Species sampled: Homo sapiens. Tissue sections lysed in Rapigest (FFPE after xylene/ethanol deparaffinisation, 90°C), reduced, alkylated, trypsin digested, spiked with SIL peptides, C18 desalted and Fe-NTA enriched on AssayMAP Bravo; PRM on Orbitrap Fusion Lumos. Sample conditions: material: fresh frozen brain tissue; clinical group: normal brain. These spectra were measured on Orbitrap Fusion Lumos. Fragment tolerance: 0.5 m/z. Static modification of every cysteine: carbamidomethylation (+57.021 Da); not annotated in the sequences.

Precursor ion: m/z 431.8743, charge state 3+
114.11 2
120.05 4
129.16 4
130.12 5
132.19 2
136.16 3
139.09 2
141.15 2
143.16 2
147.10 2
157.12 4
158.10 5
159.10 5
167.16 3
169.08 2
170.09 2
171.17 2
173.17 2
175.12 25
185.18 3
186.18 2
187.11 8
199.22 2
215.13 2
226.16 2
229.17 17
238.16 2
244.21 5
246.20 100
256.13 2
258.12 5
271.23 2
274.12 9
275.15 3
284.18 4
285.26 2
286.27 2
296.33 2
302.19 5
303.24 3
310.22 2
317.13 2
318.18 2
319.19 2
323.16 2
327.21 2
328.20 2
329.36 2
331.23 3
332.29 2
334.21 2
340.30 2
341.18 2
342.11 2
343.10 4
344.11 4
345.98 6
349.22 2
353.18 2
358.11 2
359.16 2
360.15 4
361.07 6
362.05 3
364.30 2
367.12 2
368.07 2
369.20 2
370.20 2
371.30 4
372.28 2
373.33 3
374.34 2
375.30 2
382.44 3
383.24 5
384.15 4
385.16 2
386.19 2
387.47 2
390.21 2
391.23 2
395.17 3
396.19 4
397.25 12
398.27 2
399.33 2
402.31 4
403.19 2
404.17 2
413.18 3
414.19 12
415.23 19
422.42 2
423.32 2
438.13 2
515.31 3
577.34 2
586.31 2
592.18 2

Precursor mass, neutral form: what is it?
The neutral mass is 1292.601 Da, from (m/z − 1.00728) × 3.

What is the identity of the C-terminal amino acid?
Arginine, symbol R.

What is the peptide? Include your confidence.
DPRNT[Phospho]DLRAR
Confidence in the match: 0.95

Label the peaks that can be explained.
y1 = 175.12, y2-NH3 = 229.17, y2 = 246.20, b3 = 369.20, y6-H2O(2+) = 397.25, y3 = 402.31, y7-H3PO4(2+) = 414.19, y4 = 515.31

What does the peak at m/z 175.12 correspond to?
Peak at m/z 175.12, assigned y1: the last residue (R), charge 1+.

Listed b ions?
b3.